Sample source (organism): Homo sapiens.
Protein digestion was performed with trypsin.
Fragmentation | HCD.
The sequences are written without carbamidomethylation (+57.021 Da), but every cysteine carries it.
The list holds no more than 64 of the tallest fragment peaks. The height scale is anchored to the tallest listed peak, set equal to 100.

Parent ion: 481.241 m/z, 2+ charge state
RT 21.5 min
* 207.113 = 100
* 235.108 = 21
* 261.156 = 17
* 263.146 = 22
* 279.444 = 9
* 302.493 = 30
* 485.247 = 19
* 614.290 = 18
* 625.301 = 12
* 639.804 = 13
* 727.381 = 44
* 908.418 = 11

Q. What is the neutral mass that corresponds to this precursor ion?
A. Computed: 960.467 Da. Method: (m/z − 1.00728) × 2.

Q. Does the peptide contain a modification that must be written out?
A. No, there is none to report.

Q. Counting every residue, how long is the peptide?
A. 8 amino acid residues.

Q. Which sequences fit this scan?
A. SFLESHNK
Confidence: near certain, 99%

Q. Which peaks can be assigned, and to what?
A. 207.113 -> a2 | 235.108 -> b2 | 261.156 -> y2 | 485.247 -> y4 | 614.290 -> y5 | 727.381 -> y6

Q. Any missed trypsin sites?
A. None present.

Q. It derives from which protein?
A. Astrocytic phosphoprotein PEA-15 (PEA15, Q15121), residues 47 to 54.